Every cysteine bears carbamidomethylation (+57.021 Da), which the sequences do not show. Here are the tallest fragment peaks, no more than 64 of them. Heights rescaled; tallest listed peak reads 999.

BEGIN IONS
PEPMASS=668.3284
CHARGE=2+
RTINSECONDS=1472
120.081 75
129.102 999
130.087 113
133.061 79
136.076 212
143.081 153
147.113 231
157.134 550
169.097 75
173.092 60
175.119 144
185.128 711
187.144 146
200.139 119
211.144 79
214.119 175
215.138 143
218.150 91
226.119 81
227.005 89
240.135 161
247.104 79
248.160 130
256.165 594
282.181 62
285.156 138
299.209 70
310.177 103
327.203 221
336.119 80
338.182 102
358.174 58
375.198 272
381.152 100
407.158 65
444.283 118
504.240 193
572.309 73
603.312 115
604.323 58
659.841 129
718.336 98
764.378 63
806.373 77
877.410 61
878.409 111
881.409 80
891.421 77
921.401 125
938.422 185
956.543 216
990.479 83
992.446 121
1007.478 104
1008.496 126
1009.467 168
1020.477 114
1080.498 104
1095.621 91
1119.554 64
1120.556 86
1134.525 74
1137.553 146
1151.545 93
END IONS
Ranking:
1. ALAAAGYDVEKNN: 99%
Mods: none; Elemental formula: C57H90N16O21; Share of listed intensity explained: 46%; Specificity: one end was not made by the enzyme; Residues the ladder does not order: A1-L2
Marked peaks: y1 (133.061); y2 (247.104); y3 (375.198); y4 (504.240); y5 (603.312); y6 (718.336); y7 (881.409); y8 (938.422); y9 (1009.467); y10 (1080.498); y11 (1151.545); b2 (185.128); b3 (256.165); b4 (327.203); y3-NH3 (358.174); y8-NH3 (921.401); a2 (157.134); a4 (299.209); int AA (143.081); int AAA (214.119); int GYD (336.119); int AGYD (407.158); imm(Y) (136.076)

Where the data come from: The sample was prepared from Homo sapiens. Proteins were digested with trypsin. Spectra were acquired by HCD fragmentation; the instrument was Orbitrap Exploris 480.